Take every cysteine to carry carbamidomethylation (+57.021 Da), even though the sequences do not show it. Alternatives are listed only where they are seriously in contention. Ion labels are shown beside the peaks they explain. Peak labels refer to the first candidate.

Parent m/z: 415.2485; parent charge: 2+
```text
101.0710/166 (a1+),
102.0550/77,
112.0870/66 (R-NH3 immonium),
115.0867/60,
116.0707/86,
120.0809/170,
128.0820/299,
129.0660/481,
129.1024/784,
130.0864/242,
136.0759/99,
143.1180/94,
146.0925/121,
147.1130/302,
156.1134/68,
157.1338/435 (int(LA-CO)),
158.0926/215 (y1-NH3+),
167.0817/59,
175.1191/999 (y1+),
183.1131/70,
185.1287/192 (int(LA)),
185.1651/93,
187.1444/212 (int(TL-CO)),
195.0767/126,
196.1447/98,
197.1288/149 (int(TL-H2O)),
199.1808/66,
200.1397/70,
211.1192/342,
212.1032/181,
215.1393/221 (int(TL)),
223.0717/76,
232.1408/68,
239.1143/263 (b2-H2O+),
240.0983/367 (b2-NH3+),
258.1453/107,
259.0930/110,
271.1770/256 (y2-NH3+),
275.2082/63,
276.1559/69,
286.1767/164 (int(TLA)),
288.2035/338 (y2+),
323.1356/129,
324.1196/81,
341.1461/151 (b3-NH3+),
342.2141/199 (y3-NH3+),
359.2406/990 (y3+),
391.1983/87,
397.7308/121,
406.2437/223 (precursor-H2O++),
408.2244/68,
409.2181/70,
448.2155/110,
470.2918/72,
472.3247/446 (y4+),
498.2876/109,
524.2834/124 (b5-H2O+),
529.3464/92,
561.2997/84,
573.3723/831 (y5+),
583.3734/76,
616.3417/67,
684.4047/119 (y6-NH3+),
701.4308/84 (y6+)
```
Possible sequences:
#1 QQTLAIR - high
Chemical formula: C35H64N12O11 | Calculated mass: 828.4818 Da | Precursor error: +0.8 ppm | Intensity explained: 56% | Backbone bonds with an ion: 6 of 6 | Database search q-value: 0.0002 | Protein match: Small ribosomal subunit protein uS7 (rpsG, Q8RIM0)

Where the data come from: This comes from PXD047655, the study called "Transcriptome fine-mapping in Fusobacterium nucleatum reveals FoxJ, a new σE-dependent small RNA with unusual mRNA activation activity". Source organism: Fusobacterium nucleatum subsp. nucleatum ATCC 23726. Protein cleavage by trypsin. Instrument: Orbitrap Fusion (fragmentation by HCD).